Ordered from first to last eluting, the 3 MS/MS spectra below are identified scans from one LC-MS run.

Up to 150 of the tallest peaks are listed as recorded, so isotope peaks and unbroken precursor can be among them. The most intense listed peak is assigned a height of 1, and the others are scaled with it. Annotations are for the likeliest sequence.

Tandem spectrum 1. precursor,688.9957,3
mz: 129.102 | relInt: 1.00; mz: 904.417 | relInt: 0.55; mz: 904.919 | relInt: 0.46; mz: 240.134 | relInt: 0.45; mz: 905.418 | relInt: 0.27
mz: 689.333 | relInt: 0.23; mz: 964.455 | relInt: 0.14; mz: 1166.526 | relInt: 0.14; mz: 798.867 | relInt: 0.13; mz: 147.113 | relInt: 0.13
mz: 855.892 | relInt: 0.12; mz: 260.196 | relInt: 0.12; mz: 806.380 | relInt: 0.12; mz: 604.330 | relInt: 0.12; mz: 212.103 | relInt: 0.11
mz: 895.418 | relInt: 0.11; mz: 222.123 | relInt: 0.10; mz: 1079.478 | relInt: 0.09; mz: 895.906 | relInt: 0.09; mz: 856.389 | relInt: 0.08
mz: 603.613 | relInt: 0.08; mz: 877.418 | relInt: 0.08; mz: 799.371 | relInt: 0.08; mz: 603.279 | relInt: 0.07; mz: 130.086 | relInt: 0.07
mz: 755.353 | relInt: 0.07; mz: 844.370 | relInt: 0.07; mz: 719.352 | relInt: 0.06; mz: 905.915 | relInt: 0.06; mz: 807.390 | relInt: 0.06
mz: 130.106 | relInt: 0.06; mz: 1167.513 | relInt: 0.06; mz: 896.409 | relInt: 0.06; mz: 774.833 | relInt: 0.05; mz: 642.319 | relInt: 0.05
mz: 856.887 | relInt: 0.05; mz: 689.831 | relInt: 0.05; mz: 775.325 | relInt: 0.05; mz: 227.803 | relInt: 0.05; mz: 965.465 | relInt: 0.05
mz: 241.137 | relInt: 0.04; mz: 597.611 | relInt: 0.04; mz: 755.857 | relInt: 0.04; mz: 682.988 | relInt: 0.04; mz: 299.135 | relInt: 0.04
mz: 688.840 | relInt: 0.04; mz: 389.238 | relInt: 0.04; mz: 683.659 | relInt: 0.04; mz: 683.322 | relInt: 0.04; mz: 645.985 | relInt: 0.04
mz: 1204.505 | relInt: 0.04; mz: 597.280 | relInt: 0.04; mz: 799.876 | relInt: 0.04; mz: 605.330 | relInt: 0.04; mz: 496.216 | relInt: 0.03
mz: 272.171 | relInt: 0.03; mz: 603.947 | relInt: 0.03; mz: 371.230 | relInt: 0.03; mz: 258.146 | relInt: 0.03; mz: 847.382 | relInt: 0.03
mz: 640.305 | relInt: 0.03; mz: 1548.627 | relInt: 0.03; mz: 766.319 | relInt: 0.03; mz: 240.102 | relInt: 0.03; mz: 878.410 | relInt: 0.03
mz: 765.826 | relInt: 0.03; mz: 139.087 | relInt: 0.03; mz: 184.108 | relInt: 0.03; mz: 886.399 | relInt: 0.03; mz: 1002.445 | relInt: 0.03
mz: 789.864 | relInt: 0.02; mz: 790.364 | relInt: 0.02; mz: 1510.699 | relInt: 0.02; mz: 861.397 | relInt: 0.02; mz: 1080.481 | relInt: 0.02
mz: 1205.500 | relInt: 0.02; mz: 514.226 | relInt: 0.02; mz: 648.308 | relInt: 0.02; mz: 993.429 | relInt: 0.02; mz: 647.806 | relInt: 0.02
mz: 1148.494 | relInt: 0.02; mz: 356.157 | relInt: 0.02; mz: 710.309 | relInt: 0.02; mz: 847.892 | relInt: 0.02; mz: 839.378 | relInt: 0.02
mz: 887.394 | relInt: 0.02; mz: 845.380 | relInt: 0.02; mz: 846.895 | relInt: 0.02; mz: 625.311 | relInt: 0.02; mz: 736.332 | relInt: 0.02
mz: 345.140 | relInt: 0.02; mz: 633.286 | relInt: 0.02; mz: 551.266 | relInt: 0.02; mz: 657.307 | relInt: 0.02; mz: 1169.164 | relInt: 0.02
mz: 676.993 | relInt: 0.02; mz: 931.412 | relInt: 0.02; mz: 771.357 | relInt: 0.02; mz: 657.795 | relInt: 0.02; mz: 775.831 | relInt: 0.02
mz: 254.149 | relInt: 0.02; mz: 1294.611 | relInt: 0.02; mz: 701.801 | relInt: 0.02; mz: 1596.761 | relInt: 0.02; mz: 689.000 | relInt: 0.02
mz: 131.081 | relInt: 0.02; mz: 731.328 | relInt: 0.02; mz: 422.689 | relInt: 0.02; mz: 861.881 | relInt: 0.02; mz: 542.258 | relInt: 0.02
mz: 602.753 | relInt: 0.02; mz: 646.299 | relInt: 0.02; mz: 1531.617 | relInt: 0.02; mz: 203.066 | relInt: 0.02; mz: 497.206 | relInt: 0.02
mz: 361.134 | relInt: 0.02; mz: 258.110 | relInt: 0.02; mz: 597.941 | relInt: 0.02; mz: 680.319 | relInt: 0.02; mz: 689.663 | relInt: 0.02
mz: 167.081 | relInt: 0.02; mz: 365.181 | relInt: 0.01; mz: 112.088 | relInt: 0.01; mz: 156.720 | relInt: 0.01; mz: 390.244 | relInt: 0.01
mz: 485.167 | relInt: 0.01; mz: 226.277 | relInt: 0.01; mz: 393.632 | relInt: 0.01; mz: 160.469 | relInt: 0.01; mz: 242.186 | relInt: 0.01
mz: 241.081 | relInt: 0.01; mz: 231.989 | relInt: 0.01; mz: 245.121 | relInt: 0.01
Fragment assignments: y1-H2O = 129.10; y1-NH3 = 130.09; y1-H2O iso1 = 130.11; y1 = 147.11; int PN-CO = 184.11; int SD = 203.07; int PN = 212.10; b2-H2O = 240.13; b2-H2O iso1 = 241.14; y2-H2O = 242.19; int QE = 258.11; b2 = 258.15; y2 = 260.20; int PNS = 299.14; int SQE = 345.14; int PNSG = 356.16; int SDSA = 361.13; y3-H2O = 371.23; y3 = 389.24; y3 iso1 = 390.24; int PNSGGT = 514.23; b11-H2O++ = 542.26; b11++ = 551.27; y18+++ = 603.28; y18+++ iso1 = 603.61; y18+++ iso2 = 603.95; y5 = 604.33; y5 iso1 = 605.33; y12++ = 647.81; y12++ iso1 = 648.31; parent-H2O+++ = 682.99; parent-H2O+++ iso1 = 683.32; parent-H2O+++ iso2 = 683.66; y6 = 719.35; b15++ = 731.33; y15++ = 755.35; y15++ iso1 = 755.86; b16-H2O++ = 765.83; b16-NH3++ = 766.32; b8 = 771.36; b16++ = 774.83; y16-H2O++ = 789.86; y16-H2O++ iso1 = 790.36; y16++ = 798.87; y16++ iso1 = 799.37; y16++ iso2 = 799.88; y7 = 806.38; y7 iso1 = 807.39; y17-H2O++ = 846.90; y17-NH3++ = 847.38; y17++ = 855.89; y17++ iso1 = 856.39; y17++ iso2 = 856.89; y8 = 877.42; y18-H2O++ = 895.42; y18-NH3++ = 895.91; y18-NH3++ iso1 = 896.41; y18++ = 904.42; y18++ iso1 = 904.92; y18++ iso2 = 905.42; y18++ iso3 = 905.92; y9 = 964.46; y9 iso1 = 965.47; y10 = 1079.48; y10 iso1 = 1080.48; y11-H2O = 1148.49; y11 = 1166.53; y12 = 1294.61; b16-NH3 = 1531.62; y16 = 1596.76
Ranking:
1. EKPNSGGTKSDSASDSQEIK (confidence 99%)
Chemical formula: C82H137N25O37
Error: +2.2 ppm
From protein: Glycylpeptide N-tetradecanoyltransferase 2 (Nmt2, O70311)
Order taken from the database: E1-K2, G6-T8

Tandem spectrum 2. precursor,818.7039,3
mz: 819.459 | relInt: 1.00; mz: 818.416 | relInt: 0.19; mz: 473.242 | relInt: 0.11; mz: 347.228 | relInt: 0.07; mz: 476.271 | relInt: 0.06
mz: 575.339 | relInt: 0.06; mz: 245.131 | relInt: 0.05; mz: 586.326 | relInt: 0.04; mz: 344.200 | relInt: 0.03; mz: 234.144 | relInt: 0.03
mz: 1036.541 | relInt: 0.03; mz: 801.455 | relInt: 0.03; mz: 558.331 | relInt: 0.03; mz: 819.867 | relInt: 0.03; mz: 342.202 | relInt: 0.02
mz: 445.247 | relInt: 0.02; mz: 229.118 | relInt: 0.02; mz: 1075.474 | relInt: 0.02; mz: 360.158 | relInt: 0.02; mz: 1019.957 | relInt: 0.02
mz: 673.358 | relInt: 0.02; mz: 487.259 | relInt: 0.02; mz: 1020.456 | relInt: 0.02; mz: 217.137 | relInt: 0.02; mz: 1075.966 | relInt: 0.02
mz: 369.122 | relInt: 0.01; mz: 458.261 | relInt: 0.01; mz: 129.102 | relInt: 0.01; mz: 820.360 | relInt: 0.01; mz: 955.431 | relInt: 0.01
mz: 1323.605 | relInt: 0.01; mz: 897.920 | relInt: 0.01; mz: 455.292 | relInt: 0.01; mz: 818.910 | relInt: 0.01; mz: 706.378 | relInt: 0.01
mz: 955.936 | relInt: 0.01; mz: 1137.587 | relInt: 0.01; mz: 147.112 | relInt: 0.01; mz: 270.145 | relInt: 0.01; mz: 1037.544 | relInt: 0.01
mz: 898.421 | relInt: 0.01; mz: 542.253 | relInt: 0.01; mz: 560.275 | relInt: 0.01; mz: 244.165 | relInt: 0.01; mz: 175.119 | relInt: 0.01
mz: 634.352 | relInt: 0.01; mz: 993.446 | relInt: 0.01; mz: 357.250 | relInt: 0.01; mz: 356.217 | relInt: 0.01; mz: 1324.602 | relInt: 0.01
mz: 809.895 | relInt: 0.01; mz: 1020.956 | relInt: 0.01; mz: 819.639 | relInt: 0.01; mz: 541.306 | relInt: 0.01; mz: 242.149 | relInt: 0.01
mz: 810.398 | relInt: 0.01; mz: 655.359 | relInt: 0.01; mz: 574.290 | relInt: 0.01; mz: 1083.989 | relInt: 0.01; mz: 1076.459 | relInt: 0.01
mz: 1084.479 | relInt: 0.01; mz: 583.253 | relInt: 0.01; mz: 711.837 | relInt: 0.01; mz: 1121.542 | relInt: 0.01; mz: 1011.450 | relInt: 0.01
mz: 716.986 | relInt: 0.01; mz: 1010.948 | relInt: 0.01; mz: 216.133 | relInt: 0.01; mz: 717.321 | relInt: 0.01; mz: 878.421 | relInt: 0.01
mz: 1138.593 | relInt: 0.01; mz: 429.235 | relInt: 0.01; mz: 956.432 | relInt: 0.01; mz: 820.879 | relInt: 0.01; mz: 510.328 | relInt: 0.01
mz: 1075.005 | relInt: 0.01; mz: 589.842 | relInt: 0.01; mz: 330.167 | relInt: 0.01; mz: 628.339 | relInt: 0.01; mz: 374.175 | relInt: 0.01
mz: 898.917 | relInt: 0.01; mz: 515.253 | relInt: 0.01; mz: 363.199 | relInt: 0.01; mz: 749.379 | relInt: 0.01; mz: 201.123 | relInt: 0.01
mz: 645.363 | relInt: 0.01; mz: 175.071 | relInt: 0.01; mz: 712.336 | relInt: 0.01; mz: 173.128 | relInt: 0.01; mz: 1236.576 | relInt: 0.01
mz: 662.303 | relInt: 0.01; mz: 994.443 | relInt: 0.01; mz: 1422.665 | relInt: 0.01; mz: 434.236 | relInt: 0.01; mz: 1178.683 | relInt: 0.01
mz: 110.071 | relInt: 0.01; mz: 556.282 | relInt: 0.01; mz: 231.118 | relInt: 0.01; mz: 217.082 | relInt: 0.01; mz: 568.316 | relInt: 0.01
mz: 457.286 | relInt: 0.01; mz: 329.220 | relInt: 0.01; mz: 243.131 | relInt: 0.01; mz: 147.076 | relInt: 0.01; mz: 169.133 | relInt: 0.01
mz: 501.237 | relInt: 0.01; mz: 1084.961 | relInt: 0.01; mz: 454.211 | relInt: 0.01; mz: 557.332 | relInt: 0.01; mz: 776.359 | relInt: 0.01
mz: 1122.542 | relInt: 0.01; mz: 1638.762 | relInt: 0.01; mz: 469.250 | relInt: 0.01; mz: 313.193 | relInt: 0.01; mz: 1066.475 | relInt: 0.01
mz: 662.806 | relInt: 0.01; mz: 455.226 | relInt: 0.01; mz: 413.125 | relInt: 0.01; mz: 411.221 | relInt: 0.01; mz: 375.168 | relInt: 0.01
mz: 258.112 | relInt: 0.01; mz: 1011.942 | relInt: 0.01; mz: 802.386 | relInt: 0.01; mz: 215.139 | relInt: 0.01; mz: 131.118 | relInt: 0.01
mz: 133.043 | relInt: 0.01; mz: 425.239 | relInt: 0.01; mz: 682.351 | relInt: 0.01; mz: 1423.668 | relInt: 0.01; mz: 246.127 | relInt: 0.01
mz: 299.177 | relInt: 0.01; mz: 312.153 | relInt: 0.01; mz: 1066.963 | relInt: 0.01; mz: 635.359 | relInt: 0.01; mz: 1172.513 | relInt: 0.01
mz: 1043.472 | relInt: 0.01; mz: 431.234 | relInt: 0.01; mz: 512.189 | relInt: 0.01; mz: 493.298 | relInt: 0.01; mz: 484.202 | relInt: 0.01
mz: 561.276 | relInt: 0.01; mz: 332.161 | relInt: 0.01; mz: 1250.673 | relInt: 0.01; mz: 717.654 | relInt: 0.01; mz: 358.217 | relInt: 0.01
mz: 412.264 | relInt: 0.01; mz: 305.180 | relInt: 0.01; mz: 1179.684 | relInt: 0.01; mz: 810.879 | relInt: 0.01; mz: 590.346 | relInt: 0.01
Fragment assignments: a2 = 147.08; b2 = 175.07; y1 = 175.12; b3-H2O = 270.15; y3 = 363.20; y4 = 434.24; y6 = 634.35; y6 iso1 = 635.36; y12++ = 662.30; y12++ iso1 = 662.81; y13++ = 711.84; y13++ iso1 = 712.34; y7 = 749.38; y14++ = 776.36; y15-H2O++ = 810.88; y8 = 878.42; y17++ = 897.92; y17++ iso1 = 898.42; y17++ iso2 = 898.92; y18++ = 955.43; y18++ iso1 = 955.94; y18++ iso2 = 956.43; y9 = 993.45; y9 iso1 = 994.44; b19++ = 1010.95; b19++ iso1 = 1011.45; b19++ iso2 = 1011.94; y19++ = 1019.96; y19++ iso1 = 1020.46; y19++ iso2 = 1020.96; y20-NH3++ = 1075.47; y20++ = 1083.99; y10 = 1121.54; y10 iso1 = 1122.54; y11 = 1236.58; y12 = 1323.61; y12 iso1 = 1324.60; y13 = 1422.67; y13 iso1 = 1423.67; y15 = 1638.76
Ranking:
1. SSIQEDGVSEVSDKDEDSLASTR (confidence 99%)
Chemical formula: C97H160N28O46
Error: -5.8 ppm
From protein: tRNA methyltransferase 10 homolog C (Trmt10c, Q3UFY8)
Order taken from the database: G7-V8, S18-L19, S21-T22

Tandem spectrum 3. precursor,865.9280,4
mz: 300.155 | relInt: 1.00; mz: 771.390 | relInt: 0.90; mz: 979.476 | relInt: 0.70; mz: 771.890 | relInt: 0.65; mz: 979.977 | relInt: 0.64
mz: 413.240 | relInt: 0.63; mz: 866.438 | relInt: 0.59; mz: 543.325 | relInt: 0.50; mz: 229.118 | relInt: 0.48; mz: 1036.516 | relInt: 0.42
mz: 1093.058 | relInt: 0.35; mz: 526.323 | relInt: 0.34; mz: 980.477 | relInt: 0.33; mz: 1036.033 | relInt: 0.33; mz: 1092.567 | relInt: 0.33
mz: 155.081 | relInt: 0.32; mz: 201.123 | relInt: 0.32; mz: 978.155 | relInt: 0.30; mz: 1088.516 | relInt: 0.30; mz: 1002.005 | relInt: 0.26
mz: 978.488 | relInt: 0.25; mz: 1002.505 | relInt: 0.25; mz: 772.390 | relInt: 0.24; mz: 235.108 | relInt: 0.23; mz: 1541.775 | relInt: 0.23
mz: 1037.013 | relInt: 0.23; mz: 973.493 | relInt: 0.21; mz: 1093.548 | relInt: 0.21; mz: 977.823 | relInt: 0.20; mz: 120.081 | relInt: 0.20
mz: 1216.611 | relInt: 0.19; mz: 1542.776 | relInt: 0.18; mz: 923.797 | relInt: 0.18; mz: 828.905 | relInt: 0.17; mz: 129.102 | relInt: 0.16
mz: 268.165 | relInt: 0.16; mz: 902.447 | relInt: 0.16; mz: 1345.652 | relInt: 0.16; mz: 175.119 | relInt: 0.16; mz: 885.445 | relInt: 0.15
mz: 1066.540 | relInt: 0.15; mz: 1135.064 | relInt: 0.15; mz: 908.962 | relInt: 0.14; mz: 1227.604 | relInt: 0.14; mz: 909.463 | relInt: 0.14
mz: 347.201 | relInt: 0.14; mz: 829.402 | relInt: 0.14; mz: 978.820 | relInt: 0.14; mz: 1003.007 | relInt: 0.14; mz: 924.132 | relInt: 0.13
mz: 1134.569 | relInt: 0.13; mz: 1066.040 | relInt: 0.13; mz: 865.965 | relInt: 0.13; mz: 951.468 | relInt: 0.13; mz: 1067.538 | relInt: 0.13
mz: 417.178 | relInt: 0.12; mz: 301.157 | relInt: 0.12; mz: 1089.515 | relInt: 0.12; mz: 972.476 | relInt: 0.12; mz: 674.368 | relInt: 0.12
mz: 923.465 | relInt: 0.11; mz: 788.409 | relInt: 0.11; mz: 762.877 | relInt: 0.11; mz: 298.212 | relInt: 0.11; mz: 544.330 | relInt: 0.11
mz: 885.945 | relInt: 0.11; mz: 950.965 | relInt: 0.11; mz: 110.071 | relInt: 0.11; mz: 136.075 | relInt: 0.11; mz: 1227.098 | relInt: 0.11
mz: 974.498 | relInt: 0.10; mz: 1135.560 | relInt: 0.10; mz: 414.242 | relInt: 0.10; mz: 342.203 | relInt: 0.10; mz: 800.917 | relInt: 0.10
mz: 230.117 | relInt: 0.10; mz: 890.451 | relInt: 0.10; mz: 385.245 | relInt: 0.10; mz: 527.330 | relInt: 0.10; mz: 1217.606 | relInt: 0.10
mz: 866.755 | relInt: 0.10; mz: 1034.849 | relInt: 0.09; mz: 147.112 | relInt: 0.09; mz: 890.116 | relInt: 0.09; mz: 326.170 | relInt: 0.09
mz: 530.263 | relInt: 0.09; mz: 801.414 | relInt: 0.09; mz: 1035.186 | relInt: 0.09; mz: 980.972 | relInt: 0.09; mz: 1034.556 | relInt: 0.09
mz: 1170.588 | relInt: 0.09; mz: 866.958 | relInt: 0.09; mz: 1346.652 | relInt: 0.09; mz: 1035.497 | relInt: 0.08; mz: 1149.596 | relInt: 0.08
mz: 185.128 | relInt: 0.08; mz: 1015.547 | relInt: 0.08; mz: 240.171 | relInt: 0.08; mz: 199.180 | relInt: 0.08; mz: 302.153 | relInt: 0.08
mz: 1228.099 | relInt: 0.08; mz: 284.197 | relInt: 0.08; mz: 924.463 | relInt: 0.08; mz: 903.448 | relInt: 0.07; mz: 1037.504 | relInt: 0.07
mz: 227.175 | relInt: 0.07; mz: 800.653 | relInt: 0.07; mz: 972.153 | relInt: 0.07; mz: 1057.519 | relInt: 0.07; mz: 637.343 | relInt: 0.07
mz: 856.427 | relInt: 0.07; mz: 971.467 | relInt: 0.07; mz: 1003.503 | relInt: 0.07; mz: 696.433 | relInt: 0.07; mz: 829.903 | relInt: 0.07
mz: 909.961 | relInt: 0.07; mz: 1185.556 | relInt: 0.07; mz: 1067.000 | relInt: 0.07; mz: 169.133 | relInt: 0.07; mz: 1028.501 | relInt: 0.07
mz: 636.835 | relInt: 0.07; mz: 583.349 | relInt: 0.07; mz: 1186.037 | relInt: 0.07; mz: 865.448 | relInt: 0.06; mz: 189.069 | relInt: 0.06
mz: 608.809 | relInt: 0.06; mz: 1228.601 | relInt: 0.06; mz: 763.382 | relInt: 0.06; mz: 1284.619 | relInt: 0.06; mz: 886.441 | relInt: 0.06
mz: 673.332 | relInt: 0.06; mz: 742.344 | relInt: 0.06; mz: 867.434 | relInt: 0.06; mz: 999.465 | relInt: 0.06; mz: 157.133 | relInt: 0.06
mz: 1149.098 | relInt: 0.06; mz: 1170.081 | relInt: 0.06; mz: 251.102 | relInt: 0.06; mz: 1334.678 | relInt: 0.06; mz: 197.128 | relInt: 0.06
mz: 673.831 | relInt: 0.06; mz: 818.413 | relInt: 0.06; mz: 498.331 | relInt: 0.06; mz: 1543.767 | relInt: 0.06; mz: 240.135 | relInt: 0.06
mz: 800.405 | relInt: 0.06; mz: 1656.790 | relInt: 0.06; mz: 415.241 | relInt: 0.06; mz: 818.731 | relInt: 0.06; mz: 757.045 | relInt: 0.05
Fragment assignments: immonium H = 110.07; immonium F = 120.08; immonium Y = 136.08; y1 = 175.12; a2 = 235.11; y3 = 347.20; b4 = 417.18; b5 = 530.26; y11++ = 636.84; y11++ iso1 = 637.34; y28++++ = 800.41; y28++++ iso1 = 800.65; y14++ = 800.92; y14++ iso1 = 801.41; y21+++ = 818.41; y16++ = 908.96; y16++ iso1 = 909.46; y16++ iso2 = 909.96; y24+++ = 923.47; y24+++ iso1 = 923.80; y24+++ iso2 = 924.13; y24+++ iso3 = 924.46; y25+++ = 977.82; y25+++ iso1 = 978.16; y25+++ iso2 = 978.49; y25+++ iso3 = 978.82; y17++ = 1002.01; y17++ iso1 = 1002.51; y17++ iso2 = 1003.01; y17++ iso3 = 1003.50; y18-NH3++ = 1057.52; y18++ = 1066.04; y18++ iso1 = 1066.54; y19++ = 1134.57; y19++ iso1 = 1135.06; y19++ iso2 = 1135.56; y20++ = 1170.08; y20++ iso1 = 1170.59; y21++ = 1227.10; y21++ iso1 = 1227.60; y21++ iso2 = 1228.10; y21++ iso3 = 1228.60
Ranking:
1. DFPGIYTTINAHQWSETVQPIMEALRDATR (confidence 90%)
Chemical formula: C153H234N42O48S
Error: -1.5 ppm
From protein: COP9 signalosome complex subunit 8 (Cops8, Q8VBV7)
Order taken from the database: D1-F2, P3-G4, T7-I9, S15-E16, T17-Q19, P20-D27, A28-T29

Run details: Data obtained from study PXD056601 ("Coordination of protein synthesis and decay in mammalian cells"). Biological source: Mus musculus. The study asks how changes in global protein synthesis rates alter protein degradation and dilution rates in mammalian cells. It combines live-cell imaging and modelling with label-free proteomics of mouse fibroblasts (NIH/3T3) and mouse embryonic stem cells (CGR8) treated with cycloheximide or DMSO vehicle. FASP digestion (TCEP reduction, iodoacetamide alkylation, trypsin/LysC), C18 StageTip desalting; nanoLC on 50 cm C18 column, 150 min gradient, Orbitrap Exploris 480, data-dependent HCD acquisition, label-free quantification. Protease used: trypsin. Instrument = Orbitrap Exploris 480; fragmentation = HCD.